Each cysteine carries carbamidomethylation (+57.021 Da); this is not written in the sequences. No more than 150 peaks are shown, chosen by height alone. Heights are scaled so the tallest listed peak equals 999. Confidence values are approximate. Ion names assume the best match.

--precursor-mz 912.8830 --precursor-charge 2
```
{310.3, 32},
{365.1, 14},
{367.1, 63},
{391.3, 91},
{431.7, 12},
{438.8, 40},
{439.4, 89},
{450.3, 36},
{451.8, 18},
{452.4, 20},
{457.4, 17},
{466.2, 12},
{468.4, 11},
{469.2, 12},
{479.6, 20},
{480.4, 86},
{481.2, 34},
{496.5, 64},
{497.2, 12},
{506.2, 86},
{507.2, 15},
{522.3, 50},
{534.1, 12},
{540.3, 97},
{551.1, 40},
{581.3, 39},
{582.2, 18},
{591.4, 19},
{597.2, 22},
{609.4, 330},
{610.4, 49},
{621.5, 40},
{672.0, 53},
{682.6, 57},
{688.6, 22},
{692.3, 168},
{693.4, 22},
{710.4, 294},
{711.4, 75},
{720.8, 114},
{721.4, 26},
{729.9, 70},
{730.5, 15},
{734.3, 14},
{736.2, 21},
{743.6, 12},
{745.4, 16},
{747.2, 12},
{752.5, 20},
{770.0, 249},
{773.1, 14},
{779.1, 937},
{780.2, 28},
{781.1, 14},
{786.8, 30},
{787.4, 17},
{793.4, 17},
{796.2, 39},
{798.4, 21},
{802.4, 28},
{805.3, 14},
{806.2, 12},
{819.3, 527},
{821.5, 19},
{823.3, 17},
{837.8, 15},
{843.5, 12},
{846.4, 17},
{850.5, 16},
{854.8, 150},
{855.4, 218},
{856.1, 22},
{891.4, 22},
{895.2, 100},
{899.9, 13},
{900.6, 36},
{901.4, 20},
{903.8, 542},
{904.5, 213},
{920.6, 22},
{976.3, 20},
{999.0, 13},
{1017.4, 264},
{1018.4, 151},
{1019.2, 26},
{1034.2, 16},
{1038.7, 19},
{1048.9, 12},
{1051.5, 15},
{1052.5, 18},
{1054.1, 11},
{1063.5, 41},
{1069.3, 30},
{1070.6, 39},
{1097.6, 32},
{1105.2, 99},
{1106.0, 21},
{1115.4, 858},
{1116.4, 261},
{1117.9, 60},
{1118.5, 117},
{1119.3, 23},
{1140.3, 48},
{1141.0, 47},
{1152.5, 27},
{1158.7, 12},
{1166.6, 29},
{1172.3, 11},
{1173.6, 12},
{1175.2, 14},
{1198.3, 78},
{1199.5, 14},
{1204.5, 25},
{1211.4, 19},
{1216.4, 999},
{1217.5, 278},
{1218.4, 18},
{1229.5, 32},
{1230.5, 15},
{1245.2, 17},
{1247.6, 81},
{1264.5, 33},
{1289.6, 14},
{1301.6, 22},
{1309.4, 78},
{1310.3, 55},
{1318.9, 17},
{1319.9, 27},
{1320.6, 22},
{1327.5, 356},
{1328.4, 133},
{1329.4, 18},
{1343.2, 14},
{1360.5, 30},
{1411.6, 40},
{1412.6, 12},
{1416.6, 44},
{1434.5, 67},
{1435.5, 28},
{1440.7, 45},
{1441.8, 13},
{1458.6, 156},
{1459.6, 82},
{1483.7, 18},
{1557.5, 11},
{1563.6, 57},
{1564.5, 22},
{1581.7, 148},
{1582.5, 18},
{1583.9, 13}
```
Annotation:
391.3	y3 +M[Oxidation]PK
506.2	y4 +D
736.2	y6 +DD
1018.4	y8 +DS[Phospho]
1115.4	y9 +P
1216.4	y10 +T
1458.6	y12 +IE
480.4	b5
609.4	b6 +E
710.4	b7 +T
1204.5	b11
1434.5	b13 +DD
1581.7	b14 +M[Oxidation]
805.3	y7-H3PO4
1017.4	y9-H3PO4
1118.5	y10-H3PO4
1247.6	y11-H3PO4
1327.5	y11-H2O
1360.5	y12-H3PO4
720.8	y12-H2O^2
779.1	y14-H3PO4^2
692.3	b7-H2O
1301.6	b12-H2O
1416.6	b13-H2O
1483.7	b14-H3PO4
1563.6	b14-H2O
452.4	a5
581.3	a6
903.8	parent-H2O^2
481.2	b5 isotope
507.2	y4 isotope
610.4	b6 isotope
693.4	b7-H2O isotope
711.4	b7 isotope
1019.2	y8 isotope
1116.4	y9 isotope
1119.3	y10-H3PO4 isotope
1217.5	y10 isotope
1435.5	b13 isotope
1564.5	b14-H2O isotope
1582.5	b14 isotope
Best candidate: GIPVIETPDS[Phospho]DDDM[Oxidation]PK (confident)
Calculated monoisotopic mass: 1823.7536 Da; Precursor error: -1.2 ppm; Matched intensity: 61%; Bond coverage: 10 of 15; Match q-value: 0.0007; Neutral mass: 1823.751 Da

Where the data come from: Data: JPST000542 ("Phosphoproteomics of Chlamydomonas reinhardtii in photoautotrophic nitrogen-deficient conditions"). Sample conditions: organism: Chlamydomonas reinhardtii; material: cells; genotype: wild type; medium: photoautotrophic, nitrogen-deficient, air with 5% CO2. Digestion of the proteins employed trypsin. Acquisition was done on LTQ Orbitrap. Fragment tolerance: 0.5 m/z.